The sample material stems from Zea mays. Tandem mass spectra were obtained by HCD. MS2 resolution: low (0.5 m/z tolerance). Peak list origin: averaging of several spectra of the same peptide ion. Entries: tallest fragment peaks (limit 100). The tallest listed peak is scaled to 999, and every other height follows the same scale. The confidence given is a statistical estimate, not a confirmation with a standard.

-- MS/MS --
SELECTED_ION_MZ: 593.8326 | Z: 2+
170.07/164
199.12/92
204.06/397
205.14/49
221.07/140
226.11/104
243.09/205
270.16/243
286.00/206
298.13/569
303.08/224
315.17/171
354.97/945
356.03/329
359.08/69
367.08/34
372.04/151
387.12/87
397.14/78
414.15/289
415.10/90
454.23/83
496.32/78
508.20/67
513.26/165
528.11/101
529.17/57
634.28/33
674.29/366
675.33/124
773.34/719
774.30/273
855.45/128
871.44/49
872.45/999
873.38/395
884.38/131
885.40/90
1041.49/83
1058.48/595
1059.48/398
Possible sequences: {"KWVVENQVGK": "near certain, 99%"}
Mods: none | Share of listed intensity explained: 68% | Backbone bonds with an ion: 6 of 9
Marked peaks: 872.45 = y8, 773.34 = y7, 1058.48 = y9, 298.13 = b2-NH3, 1059.48 = y9 13C, 204.06 = y2, 873.38 = y8 13C, 674.29 = y6, 414.15 = b3, 774.30 = y7 13C, 303.08 = y3, 315.17 = b2, 513.26 = b4, 884.38 = b7, 855.45 = y8-NH3, 675.33 = y6 13C, 528.11 = y5-NH3, 885.40 = b7 13C, 415.10 = b3 13C, 387.12 = y7++, 1041.49 = y9-NH3, 397.14 = b3-NH3, 496.32 = b4-NH3